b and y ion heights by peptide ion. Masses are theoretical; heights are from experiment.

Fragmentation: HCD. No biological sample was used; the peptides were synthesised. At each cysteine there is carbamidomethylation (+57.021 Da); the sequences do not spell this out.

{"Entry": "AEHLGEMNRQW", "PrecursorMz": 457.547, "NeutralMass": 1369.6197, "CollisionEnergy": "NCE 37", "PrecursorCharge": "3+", "ions": [[201.087, 5, "b2"], [205.097, 16, "y1"], [245.132, 3, "y3^2+"], [338.146, 100, "b3"], [451.230, 20, "b4"], [489.257, 26, "y3"], [508.251, 29, "b5"], [519.743, 5, "b9^2+"], [603.300, 75, "y4"], [637.294, 41, "b6"], [734.340, 19, "y5"], [920.404, 4, "y7"], [1033.488, 3, "y8"]]}

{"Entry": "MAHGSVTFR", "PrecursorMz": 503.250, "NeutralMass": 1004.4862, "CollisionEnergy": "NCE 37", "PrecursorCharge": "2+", "ions": [[175.119, 17, "y1"], [203.085, 1, "b2"], [322.187, 3, "y2"], [340.144, 8, "b3"], [397.165, 1, "b4"], [402.212, 48, "y7^2+"], [423.235, 4, "y3"], [437.730, 3, "y8^2+"], [522.303, 5, "y4"], [609.336, 19, "y5"], [666.357, 100, "y6"], [803.416, 12, "y7"], [874.453, 4, "y8"]]}

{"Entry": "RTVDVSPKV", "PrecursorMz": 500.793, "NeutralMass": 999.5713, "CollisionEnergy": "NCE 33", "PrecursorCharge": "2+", "ions": [[246.181, 8, "y2"], [329.680, 2, "b6^2+"], [343.234, 23, "y3"], [357.224, 2, "b3"], [378.206, 2, "b7^2+"], [430.266, 5, "y4"], [442.253, 2, "b8^2+"], [472.251, 46, "b4"], [529.334, 5, "y5"], [571.320, 21, "b5"], [658.352, 100, "b6"], [883.500, 3, "b8"]]}

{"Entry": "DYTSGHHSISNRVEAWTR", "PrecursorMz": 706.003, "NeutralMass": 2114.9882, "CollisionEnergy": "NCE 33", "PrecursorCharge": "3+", "ions": [[175.119, 31, "y1"], [276.167, 3, "y2"], [279.098, 24, "b2"], [380.145, 6, "b3"], [459.251, 2, "y7^2+"], [462.246, 2, "y3"], [516.273, 4, "y8^2+"], [533.283, 14, "y4"], [559.789, 12, "y9^2+"], [616.331, 11, "y10^2+"], [659.847, 67, "y11^2+"], [661.258, 10, "b6"], [662.326, 10, "y5"], [678.308, 3, "b12^2+"], [728.376, 100, "y12^2+"], [761.394, 9, "y6"], [792.363, 2, "b14^2+"], [796.906, 25, "y13^2+"], [798.317, 2, "b7"], [825.416, 31, "y14^2+"], [827.882, 3, "b15^2+"], [868.932, 59, "y15^2+"], [885.349, 2, "b8"], [919.456, 41, "y16^2+"]]}

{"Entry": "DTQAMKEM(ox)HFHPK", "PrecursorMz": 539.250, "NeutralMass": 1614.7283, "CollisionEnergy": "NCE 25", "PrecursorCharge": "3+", "ions": [[217.082, 25, "b2"], [244.166, 31, "y2"], [345.140, 6, "b3"], [416.178, 6, "b4"], [535.266, 12, "y8^2+"], [600.786, 31, "y9^2+"], [636.305, 100, "y10^2+"], [686.792, 31, "b11^2+"], [700.334, 69, "y11^2+"]]}